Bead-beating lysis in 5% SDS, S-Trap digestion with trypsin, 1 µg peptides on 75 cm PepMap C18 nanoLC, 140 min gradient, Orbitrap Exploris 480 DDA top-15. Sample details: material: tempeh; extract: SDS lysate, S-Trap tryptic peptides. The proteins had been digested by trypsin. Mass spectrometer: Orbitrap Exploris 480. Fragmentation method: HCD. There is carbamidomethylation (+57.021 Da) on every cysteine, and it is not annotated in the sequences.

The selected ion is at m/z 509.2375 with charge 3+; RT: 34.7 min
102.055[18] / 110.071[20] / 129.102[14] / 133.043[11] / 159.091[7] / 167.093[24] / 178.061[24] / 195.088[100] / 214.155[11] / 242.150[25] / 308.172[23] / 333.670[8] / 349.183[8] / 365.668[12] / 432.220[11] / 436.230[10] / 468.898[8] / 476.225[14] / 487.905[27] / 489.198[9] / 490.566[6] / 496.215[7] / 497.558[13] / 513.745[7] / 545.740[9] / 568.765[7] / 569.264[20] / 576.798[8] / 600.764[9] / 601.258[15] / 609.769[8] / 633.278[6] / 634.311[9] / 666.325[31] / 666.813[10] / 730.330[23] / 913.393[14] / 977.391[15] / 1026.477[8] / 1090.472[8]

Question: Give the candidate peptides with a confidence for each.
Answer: GHLQISCPHM[Oxidation]SSR
Match confidence: 99%
Next best: none close

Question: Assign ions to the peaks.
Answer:
* 349.18 = y3
* 496.22 = y4
* 633.28 = y5
* 730.33 = y6
* 365.67 = y6²⁺
* 977.39 = y8
* 489.20 = y8²⁺
* 1090.47 = y9
* 545.74 = y9²⁺
* 609.77 = y10²⁺
* 195.09 = b2
* 308.17 = b3
* 436.23 = b4
* 432.22 = y4-CH4SO
* 333.67 = y6-CH4SO²⁺
* 913.39 = y8-CH4SO
* 1026.48 = y9-CH4SO
* 513.75 = y9-CH4SO²⁺
* 600.76 = y10-H2O²⁺
* 601.26 = y10-NH3²⁺
* 167.09 = a2
* 487.91 = parent-CH4SO³⁺
* 214.16 = int LQ-CO
* 242.15 = int LQ
* 110.07 = H immonium
* 133.04 = C(cam) immonium

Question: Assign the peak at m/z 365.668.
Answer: The ion at m/z 365.668 is y6²⁺, corresponding to the last 6 residues (PHMSSR), charge 2+.